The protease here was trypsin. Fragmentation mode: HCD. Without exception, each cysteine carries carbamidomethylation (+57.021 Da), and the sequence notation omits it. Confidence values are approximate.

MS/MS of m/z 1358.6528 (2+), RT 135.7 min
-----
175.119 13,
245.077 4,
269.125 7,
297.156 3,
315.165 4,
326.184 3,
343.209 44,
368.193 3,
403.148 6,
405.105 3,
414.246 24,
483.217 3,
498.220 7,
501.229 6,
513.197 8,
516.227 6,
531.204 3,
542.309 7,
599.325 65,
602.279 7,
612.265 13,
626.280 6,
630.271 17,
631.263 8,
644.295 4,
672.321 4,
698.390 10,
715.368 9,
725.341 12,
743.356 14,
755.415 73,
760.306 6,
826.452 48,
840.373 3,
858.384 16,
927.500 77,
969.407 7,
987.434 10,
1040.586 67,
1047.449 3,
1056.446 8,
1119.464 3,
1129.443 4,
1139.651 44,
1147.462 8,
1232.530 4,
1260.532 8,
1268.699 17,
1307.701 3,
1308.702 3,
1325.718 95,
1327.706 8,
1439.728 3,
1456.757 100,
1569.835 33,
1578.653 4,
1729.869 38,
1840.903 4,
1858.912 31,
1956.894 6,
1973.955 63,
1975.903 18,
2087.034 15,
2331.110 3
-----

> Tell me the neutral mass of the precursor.
2715.291 Da. Working: subtract the proton mass 1.00728 from the m/z, then multiply by 2.

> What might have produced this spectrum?
AGVSADEIDECIMGEVLTAGVGQAPAR - 0.99

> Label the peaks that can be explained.
175.119 (y1), 245.077 (internal DE), 297.156 (b4-18), 315.165 (b4), 326.184 (y3-17), 343.209 (y3), 368.193 (b5-18), 403.148 (internal SADE), 405.105 (internal DEC), 414.246 (y4), 483.217 (b6-18), 501.229 (b6), 542.309 (y5), 599.325 (y6), 602.279 (a7), 612.265 (b7-18), 630.271 (b7), 698.390 (y7), 725.341 (b8-18), 743.356 (b8), 755.415 (y8), 826.452 (y9), 840.373 (b9-18), 858.384 (b9), 927.500 (y10), 969.407 (b10-18), 987.434 (b10), 1040.586 (y11), 1119.464 (a11), 1129.443 (b11-18), 1139.651 (y12), 1147.462 (b11), 1260.532 (b12), 1268.699 (y13), 1307.701 (y14-18), 1308.702 (y14-17), 1325.718 (y14), 1439.728 (y15-17), 1456.757 (y15), 1569.835 (y16), 1729.869 (y17), 1840.903 (y18-18), 1858.912 (y18), 1973.955 (y19), 2087.034 (y20), 2331.110 (y22)

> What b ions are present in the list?
b4, b6, b7, b8, b9, b10, b11 and b12.